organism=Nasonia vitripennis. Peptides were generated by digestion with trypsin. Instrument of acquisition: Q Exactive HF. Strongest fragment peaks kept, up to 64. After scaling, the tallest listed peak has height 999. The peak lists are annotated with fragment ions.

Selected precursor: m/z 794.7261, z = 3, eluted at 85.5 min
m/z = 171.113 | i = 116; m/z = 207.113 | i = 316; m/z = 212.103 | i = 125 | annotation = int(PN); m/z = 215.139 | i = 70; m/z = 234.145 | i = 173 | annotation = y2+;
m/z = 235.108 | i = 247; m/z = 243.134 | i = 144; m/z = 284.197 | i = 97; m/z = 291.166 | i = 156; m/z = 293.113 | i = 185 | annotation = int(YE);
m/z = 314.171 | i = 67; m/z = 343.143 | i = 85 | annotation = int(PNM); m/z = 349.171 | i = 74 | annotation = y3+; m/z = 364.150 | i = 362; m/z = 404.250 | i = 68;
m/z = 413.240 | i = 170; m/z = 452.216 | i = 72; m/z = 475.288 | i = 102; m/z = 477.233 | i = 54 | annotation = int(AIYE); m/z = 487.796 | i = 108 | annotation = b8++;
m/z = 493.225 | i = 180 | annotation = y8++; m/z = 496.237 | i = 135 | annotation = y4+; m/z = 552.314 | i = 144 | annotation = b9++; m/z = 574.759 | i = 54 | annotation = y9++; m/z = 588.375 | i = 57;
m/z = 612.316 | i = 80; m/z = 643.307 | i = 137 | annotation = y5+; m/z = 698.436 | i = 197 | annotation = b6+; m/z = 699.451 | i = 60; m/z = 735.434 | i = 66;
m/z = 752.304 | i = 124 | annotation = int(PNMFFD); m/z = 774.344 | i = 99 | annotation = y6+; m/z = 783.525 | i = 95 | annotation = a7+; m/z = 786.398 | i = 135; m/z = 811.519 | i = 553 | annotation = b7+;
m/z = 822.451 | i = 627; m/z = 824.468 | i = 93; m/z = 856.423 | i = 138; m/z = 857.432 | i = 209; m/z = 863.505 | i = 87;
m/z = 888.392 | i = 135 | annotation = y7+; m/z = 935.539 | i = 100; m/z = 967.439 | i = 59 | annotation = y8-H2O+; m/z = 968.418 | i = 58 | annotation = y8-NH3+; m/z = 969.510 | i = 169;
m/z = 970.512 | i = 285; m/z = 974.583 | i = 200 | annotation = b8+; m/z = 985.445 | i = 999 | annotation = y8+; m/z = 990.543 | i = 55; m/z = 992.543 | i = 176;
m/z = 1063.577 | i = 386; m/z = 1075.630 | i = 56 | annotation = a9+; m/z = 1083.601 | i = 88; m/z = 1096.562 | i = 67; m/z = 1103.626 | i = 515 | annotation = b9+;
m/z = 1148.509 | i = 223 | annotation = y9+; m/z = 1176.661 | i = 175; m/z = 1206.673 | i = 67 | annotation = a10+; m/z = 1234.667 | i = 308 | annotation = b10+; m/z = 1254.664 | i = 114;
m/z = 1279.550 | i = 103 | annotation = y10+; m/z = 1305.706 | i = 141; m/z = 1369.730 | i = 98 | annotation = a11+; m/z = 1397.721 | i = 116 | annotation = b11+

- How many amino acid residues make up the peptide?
  Residue count: 19.

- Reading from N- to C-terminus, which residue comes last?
  The residue is lysine (K).

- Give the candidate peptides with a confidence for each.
  FIRLPAIYEMYPNMFFDSK
Assignment confidence: almost certain
Also possible: nothing close
Probable second peptide in the scan: VAIEIAEQFLAISGK, 2+, precursor 794.95. Ions: b2+ (171.113); b3+ (284.197); y3+ (291.166); y4+ (404.250); b4+ (413.240); y5+ (475.288); y6+ (588.375); y8+ (863.505); y9+ (992.543); y10+ (1063.577); y11+ (1176.661); y12+ (1305.706)